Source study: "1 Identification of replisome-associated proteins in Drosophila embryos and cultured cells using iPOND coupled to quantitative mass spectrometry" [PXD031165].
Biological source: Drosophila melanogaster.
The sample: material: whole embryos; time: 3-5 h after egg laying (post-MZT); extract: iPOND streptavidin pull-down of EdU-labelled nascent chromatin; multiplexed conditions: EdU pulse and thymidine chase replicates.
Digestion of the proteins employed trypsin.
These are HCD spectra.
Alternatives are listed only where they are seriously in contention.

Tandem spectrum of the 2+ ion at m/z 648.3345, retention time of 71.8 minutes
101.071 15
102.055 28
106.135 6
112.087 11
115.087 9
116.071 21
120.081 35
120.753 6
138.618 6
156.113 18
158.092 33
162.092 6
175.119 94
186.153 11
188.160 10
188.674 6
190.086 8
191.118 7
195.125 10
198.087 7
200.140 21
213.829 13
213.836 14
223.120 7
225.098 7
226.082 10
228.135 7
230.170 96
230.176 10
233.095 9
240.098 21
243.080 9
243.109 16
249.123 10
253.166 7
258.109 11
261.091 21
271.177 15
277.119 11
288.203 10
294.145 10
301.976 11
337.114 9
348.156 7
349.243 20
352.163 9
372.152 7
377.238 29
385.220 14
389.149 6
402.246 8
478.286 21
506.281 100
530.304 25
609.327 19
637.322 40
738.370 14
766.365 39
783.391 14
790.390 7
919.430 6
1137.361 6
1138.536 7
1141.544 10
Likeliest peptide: (tmt)-FEMEQNLR
Assignment confidence: firm
Mods: a TMT 6/10/11-plex tag on the N-terminus | Formula: C53[13C]4H91N14[15N]O17S | Precursor error: +0.1 ppm | Bonds covered: 7 of 7 | Observed mass: 1294.654 Da
Peak assignments: imm Q at 101.071, imm E at 102.055, imm R-NH3 at 112.087, imm F at 120.081, y1-NH3 at 158.092, y1 at 175.119, int(NL-CO) at 200.140, int(NL) at 228.135, tag ion at 230.170, int(EM-CO) at 233.095, int(EQ-H2O) at 240.098, int(EM-H2O) at 243.080, int(QN) at 243.109, int(EQ) at 258.109, int(EM) at 261.091, y2-NH3 at 271.177, y2 at 288.203, a1 at 349.243, int(EQN) at 372.152, b1 at 377.238, y3-NH3 at 385.220, int(MEQ) at 389.149, y3 at 402.246, a2 at 478.286, b2 at 506.281, y4 at 530.304, a3 at 609.327, b3 at 637.322, a4 at 738.370, b4 at 766.365, y6 at 790.390, y7 at 919.430